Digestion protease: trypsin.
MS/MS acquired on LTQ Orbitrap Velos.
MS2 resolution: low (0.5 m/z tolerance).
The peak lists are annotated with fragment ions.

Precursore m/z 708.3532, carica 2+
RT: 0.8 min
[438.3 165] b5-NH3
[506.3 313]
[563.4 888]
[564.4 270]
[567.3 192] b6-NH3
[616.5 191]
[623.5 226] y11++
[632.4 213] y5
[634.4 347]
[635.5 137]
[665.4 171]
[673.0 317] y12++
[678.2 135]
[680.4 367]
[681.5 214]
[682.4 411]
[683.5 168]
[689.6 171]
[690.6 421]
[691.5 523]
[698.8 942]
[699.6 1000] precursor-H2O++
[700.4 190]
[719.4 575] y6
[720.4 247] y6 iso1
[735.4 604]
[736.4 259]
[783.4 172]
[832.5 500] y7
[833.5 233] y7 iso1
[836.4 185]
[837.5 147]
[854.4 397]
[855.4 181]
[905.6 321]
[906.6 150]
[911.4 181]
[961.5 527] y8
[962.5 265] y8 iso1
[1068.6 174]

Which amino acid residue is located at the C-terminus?
That is arginine (R).

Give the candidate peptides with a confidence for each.
AVGNLELSNDEVR
Confidence: 0.90
Runners-up: none

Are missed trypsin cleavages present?
There are none.

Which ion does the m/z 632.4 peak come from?
The identity of the m/z 632.4 peak is y5: the last 5 residues (NDEVR), charge 1+.

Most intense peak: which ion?
m/z: 699.6 | Ion: precursor-H2O++ | Description: the whole peptide after loss of water